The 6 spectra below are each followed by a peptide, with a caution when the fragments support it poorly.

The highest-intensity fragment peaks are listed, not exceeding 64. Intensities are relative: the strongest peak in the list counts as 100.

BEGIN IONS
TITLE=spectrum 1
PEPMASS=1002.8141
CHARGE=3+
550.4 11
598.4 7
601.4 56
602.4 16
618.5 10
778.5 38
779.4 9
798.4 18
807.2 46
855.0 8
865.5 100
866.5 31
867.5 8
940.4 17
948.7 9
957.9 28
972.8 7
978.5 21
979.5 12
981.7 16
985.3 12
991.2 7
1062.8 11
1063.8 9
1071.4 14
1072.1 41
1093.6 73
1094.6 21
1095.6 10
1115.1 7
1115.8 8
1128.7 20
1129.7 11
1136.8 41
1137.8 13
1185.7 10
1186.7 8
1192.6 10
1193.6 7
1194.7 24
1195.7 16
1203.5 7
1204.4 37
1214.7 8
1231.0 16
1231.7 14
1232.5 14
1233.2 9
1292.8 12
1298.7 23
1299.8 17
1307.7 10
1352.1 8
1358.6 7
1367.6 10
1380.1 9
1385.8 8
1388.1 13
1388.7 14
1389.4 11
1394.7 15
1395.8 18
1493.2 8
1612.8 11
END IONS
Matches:
1. [+57.0215]-TQSNLPTSLEGLSNLSDVDLSC[+57.0215]NDLTR | moderate
Neutral mass: 3005.420 Da
Fragment matches: b5 = 601.4; b5 iso1 = 602.4; y5 = 618.5; y6 = 778.5; y6 iso1 = 779.4; b15++ = 807.2; y15++ = 855.0; y7 = 865.5; y7 iso1 = 866.5; y17++ = 940.4; b18-H2O++ = 948.7; y8 = 978.5; y8 iso1 = 979.5; b9-H2O = 981.7; b20-H2O++ = 1062.8; y9 = 1093.6; y9 iso1 = 1094.6; b21++ = 1115.1; b10 = 1128.7; b10 iso1 = 1129.7; b11 = 1185.7; b11 iso1 = 1186.7; y10 = 1192.6; y10 iso1 = 1193.6; y22++ = 1203.5; b12 = 1298.7; b12 iso1 = 1299.8; y11 = 1307.7; b13 = 1385.8; y12 = 1394.7; b15 = 1612.8

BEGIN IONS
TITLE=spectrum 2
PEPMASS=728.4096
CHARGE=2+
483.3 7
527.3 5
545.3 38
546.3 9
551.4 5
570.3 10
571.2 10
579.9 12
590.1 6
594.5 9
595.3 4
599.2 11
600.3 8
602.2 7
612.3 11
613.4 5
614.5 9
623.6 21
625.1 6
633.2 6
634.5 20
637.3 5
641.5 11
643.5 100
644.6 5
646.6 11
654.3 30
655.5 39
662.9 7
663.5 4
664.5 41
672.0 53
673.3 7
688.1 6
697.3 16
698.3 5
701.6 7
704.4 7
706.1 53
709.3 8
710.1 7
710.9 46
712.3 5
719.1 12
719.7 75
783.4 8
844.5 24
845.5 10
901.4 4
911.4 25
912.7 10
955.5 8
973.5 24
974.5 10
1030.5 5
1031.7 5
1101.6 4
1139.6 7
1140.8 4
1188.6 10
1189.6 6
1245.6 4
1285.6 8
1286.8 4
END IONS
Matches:
1. [+57.0215]-LPSKEGNKPSTLK | weak
2. LPSK[+57.0215]EGNKPSTLK | very weak
Neutral mass: 1454.805 Da
Fragment matches for the first candidate: b4 = 483.3; y5-H2O = 527.3; y5 = 545.3; y5 iso1 = 546.3; y10++ = 551.4; b5 = 612.3; b5 iso1 = 613.4; y12++ = 643.5; b12++ = 655.5; y6 = 673.3; prec-H2O++ = 719.7; b7 = 783.4; y8 = 844.5; y8 iso1 = 845.5; b8 = 911.4; y9-H2O = 955.5; y9 = 973.5; y9 iso1 = 974.5; y10 = 1101.6; y11 = 1188.6; y11 iso1 = 1189.6; y12 = 1285.6; y12 iso1 = 1286.8

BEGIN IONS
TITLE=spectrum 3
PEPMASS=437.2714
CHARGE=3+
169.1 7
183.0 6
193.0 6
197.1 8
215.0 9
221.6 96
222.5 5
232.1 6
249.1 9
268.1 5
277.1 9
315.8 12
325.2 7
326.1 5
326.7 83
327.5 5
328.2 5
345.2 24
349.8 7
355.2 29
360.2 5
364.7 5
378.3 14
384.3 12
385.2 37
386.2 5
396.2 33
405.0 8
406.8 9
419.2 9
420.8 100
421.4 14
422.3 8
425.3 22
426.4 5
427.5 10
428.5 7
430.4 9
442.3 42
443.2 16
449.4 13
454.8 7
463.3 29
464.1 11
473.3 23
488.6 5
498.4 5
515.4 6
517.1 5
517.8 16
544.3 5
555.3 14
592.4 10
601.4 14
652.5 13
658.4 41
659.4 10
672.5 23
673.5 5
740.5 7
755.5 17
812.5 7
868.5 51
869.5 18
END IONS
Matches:
1. [+57.0215]-YLKPVPGLPLR | very weak
2. YLK[+57.0215]PVPGLPLR | very weak
Neutral mass: 1308.792 Da
Fragment matches for the first candidate: y6++ = 326.7; b6++ = 378.3; y3 = 385.2; y3 iso1 = 386.2; b7++ = 406.8; b8++ = 463.3; y4 = 498.4; y5 = 555.3; y6 = 652.5; b5 = 658.4; b5 iso1 = 659.4; b6 = 755.5; b7 = 812.5

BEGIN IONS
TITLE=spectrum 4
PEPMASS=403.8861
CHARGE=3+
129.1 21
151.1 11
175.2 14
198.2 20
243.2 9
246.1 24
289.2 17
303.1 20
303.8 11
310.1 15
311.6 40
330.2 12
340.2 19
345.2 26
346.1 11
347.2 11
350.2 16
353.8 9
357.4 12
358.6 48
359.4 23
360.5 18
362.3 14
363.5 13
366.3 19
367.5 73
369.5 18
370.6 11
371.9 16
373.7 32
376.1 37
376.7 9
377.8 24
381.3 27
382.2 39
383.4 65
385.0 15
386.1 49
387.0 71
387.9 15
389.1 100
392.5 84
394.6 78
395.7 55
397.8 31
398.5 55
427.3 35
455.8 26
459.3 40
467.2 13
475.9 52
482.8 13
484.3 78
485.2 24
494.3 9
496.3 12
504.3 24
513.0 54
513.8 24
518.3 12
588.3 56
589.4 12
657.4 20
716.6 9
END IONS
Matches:
1. [+57.0215]-GKNHKENVAR | moderate
2. GK[+57.0215]NHKENVAR | very weak
Neutral mass: 1208.636 Da
Fragment matches for the first candidate: y1 = 175.2; b2 = 243.2; y2 = 246.1; b5++ = 311.6; y3 = 345.2; b3 = 357.4; y6++ = 358.6; b6++ = 376.1; y7++ = 427.3; y4 = 459.3; b8++ = 482.8; y8++ = 484.3; b4 = 494.3; b9++ = 518.3; y5 = 588.3; y5 iso1 = 589.4; y6 = 716.6

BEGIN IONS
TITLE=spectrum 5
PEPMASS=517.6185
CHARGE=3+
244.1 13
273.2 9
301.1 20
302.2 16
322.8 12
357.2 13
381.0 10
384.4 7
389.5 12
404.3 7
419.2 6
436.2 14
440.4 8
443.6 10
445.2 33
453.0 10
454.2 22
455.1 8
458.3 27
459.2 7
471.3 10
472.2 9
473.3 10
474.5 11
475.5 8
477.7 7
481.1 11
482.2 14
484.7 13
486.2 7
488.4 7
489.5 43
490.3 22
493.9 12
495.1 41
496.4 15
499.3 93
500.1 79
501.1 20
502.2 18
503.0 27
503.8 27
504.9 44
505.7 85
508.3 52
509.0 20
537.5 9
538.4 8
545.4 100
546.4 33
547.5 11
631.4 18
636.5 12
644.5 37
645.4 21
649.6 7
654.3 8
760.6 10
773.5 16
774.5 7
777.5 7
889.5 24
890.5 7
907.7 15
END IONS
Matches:
1. ELH[+57.0215]LVEEVSTLPK | weak
2. E[+57.0215]LHLVEEVSTLPK | very weak
3. [+57.0215]-ELHLVEEVSTLPK | very weak
Neutral mass: 1549.834 Da
Fragment matches for the first candidate: y2 = 244.1; y6++ = 322.8; y3 = 357.2; b3-H2O = 419.2; b7++ = 454.2; y4 = 458.3; y4 iso1 = 459.2; b8-H2O++ = 495.1; y5 = 545.4; y5 iso1 = 546.4; b5-H2O = 631.4; y6 = 644.5; b5 = 649.6; b11++ = 654.3; y7 = 773.5; y7 iso1 = 774.5; b7 = 907.7

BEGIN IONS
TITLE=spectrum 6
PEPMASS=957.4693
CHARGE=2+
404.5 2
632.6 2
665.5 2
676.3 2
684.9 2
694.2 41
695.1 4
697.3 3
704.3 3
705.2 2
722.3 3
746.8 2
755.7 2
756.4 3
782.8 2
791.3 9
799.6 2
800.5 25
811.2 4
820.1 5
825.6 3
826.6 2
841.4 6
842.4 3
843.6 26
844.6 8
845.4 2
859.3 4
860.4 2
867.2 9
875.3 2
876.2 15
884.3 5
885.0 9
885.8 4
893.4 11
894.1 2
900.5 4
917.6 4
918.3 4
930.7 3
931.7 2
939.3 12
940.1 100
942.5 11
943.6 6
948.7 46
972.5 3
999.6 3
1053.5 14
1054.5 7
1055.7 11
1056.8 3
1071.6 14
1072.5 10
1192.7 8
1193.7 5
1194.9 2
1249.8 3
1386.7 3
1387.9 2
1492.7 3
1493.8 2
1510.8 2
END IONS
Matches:
1. EGEPDH[+57.0215]HIVPNVEKEK | weak
2. EGEPD[+57.0215]HHIVPNVEKEK | very weak
Neutral mass: 1912.924 Da
Fragment matches for the first candidate: y3 = 404.5; y11++ = 694.2; b6-H2O = 704.3; b6 = 722.3; y7-H2O = 825.6; b7-H2O = 841.4; y7 = 843.6; y7 iso1 = 844.6; b7 = 859.3; b7 iso1 = 860.4; y15++ = 893.4; y8 = 942.5; y8 iso1 = 943.6; prec-H2O++ = 948.7; b8 = 972.5; b9-H2O = 1053.5; b9-H2O iso1 = 1054.5; y9 = 1055.7; y9 iso1 = 1056.8; b9 = 1071.6; b9 iso1 = 1072.5; y10 = 1192.7; y10 iso1 = 1193.7; y11 = 1386.7; y11 iso1 = 1387.9; b13-H2O = 1492.7; b13 = 1510.8

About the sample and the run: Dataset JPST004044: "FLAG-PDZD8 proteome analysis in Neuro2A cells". The sample derives from Mus musculus. Cleaved with trypsin. Recorded on LTQ Orbitrap. Fragment masses are of low resolution, good to about 0.5 m/z.